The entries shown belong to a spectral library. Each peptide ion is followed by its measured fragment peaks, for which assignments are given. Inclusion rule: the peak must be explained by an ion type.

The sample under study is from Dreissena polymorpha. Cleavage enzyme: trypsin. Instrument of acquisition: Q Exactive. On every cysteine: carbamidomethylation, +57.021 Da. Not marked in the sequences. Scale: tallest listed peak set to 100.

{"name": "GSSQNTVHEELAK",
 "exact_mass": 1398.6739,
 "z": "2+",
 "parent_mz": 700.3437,
 "peakList": [[101.071, 11, "imm. Q"], [110.072, 14, "imm. H"], [129.102, 100, "y1-H2O"], [130.086, 29, "y1-NH3"], [147.112, 34, "y1"], [218.150, 15, "y2"], [331.234, 16, "y3"], [442.261, 10, "y4-H2O"], [576.290, 10, "y10-NH3++"], [726.380, 48, "y6"], [825.447, 24, "y7"], [926.488, 29, "y8"], [1040.535, 29, "y9"]]}
Confidence: secure

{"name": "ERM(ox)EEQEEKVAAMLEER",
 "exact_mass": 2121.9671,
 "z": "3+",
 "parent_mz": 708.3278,
 "peakList": [[171.113, 19, "internal VA"], [175.119, 22, "y1"], [240.134, 22, "internal EK-H2O"], [242.148, 6, "internal VAA"], [258.144, 4, "internal EK"], [269.124, 4, "b2-NH3"], [304.161, 29, "y2"], [433.201, 5, "y3"], [523.786, 6, "y9++"], [546.288, 12, "y4"], [562.228, 4, "b4"], [627.271, 7, "b5-CH4SO"], [643.790, 6, "b10-H2O++"], [644.293, 6, "b10-H2O++ isotope"], [652.792, 12, "b10++"], [677.324, 21, "y5"], [686.997, 10, "precursor-CH4SO+++"], [688.315, 4, "b11++"], [691.266, 10, "b5"], [702.320, 5, "precursor-H2O+++"], [748.366, 45, "y6"], [755.329, 9, "b6-CH4SO"], [819.407, 100, "y7"], [884.373, 18, "b7-CH4SO"], [918.471, 63, "y8"], [948.371, 15, "b7"], [1013.414, 26, "b8-CH4SO"], [1046.566, 11, "y9"], [1059.407, 5, "b8-H2O"], [1077.417, 30, "b8"], [1141.505, 10, "b9-CH4SO"], [1175.604, 5, "y10"], [1205.499, 4, "b9"]]}
Confidence: secure